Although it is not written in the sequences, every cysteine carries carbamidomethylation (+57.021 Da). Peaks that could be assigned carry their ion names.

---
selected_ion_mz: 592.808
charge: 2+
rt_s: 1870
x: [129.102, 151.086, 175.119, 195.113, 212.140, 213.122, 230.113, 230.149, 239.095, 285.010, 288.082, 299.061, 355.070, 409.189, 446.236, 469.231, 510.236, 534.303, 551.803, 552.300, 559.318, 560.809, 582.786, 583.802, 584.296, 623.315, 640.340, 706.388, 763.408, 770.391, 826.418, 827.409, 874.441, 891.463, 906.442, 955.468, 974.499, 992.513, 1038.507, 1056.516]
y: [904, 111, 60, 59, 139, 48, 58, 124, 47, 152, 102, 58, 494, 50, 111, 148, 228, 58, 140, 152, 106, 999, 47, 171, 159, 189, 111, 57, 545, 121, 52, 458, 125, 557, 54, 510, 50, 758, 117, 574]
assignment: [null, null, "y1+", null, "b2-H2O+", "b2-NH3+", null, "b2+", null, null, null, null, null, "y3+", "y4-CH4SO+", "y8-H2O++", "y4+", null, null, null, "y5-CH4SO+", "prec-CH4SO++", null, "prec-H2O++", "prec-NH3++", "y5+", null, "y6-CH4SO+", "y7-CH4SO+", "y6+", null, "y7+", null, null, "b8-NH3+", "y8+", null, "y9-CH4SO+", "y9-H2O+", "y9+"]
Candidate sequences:
1) KTQGFLTM(ox)SR 0.99
Mods: oxidation on M8
Formula: C50H85N15O16S
Intensity explained: 64%
Bonds covered: 8 of 9

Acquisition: The biological material was derived from Homo sapiens. Digest: trypsin. Fragmentation = HCD.